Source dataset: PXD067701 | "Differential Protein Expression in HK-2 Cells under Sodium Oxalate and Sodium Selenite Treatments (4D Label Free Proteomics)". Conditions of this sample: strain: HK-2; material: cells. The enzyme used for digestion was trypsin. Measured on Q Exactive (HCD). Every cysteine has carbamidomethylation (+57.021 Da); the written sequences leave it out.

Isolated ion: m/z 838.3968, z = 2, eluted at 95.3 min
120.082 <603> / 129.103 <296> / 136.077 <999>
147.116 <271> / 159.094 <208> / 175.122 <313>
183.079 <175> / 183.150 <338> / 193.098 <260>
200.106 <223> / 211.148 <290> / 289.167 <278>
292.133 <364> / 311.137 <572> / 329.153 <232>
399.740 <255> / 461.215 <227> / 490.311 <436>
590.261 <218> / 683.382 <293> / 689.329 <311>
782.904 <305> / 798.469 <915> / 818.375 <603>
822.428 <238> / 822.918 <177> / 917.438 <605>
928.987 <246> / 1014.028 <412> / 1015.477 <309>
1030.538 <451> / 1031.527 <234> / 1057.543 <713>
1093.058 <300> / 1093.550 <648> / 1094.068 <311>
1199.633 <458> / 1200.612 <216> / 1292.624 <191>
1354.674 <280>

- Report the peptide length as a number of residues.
  Its length is 14 residues.

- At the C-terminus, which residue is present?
  R = arginine.

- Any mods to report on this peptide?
  No, none to report.

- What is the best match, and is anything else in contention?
  1. GYYDFLVEVEGDNR: firm, 99%

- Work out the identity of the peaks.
  175.12 (y1), 289.17 (y2), 461.22 (y4), 590.26 (y5), 689.33 (y6), 818.38 (y7), 917.44 (y8), 1030.54 (y9), 1292.62 (y11), 193.10 (a2), 120.08 (imm(F)), 136.08 (imm(Y))

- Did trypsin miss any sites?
  None.

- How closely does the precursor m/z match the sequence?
  Against the calculated m/z of 838.3836, the error is +15.8 ppm.

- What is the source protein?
  Dolichyl-diphosphooligosaccharide--protein glycosyltransferase subunit 2 (RPN2, P04844), residues 344 to 357.